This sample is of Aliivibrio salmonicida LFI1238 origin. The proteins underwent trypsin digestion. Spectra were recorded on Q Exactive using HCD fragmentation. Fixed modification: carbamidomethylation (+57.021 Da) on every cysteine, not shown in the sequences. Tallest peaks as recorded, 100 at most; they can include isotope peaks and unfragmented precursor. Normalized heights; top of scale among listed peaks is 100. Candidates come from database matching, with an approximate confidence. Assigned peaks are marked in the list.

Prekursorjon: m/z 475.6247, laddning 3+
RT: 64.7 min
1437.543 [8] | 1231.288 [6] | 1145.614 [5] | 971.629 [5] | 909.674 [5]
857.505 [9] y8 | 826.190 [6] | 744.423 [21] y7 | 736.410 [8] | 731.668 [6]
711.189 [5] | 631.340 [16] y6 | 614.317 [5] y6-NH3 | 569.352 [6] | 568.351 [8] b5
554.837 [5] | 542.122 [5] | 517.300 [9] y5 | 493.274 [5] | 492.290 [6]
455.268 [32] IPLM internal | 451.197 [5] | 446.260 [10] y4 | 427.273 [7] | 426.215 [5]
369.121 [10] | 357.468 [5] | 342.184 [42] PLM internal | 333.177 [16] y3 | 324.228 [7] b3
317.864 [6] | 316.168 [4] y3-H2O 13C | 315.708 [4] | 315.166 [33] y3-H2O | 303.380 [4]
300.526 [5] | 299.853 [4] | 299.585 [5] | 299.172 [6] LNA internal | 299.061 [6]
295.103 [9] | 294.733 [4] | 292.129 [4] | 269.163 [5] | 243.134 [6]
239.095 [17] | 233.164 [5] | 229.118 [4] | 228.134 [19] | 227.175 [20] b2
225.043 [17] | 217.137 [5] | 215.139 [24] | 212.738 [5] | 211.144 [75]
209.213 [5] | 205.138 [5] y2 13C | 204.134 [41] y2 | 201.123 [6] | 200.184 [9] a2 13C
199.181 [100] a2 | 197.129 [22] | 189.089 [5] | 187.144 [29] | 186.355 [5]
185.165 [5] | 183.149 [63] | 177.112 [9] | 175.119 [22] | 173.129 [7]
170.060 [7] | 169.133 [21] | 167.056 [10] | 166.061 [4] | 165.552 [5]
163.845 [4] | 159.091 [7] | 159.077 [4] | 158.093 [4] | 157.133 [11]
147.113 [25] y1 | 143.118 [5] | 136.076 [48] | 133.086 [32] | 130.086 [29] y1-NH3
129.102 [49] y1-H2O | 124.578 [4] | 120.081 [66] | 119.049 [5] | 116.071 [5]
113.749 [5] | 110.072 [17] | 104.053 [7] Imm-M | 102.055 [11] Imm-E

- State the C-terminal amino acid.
  Lysine, i.e. K.

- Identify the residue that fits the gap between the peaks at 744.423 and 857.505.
  The two peaks differ by 113.082; this matches leucine or isoleucine (L/I), residue mass 113.084.

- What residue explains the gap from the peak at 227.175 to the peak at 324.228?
  The match is proline (P): gap 97.053, residue mass 97.053.

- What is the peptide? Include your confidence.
  LIPLMILNALEGK
Confidence in the match: 99%

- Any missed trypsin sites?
  The peptide contains none.